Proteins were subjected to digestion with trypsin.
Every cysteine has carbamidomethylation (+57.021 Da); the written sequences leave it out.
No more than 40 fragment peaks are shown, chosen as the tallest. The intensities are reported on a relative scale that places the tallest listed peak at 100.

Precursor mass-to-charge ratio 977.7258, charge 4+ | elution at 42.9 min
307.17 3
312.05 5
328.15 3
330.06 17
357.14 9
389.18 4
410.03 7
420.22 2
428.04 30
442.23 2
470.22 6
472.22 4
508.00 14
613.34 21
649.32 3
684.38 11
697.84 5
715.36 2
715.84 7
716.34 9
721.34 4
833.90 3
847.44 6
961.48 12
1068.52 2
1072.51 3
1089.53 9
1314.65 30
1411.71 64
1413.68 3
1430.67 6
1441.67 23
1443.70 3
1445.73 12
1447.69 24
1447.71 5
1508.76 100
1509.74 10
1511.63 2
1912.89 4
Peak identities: 613.34 -> y6, 307.17 -> y6²⁺, 684.38 -> y7 +A, 847.44 -> y8 +Y, 961.48 -> y9 +N, 1089.53 -> y10 +Q, 1314.65 -> y12 +PQ, 1411.71 -> y13 +P, 1508.76 -> y14 +P, 357.14 -> b4, 470.22 -> b5 +I, 1072.51 -> y10-NH3, 649.32 -> y12-NH3²⁺, 697.84 -> y13-NH3²⁺, 442.23 -> a5, 389.18 -> int PQY, 420.22 -> int PPPQ
Possible peptides:
1. GSDPIPGAEQYGRPQASAQPQYTPPPQQNYAPQAAAR (prob. 0.90)
Molecular formula: C170H255N51O56
Calculated monoisotopic mass: 3906.8674 Da
Error: +1.7 ppm
Cleavages seen: 10 of 36
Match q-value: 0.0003
Precursor neutral mass: 3906.874 Da
Stretches of unproven order: G1-P4, P6-T23, P26-Q27, P32-R37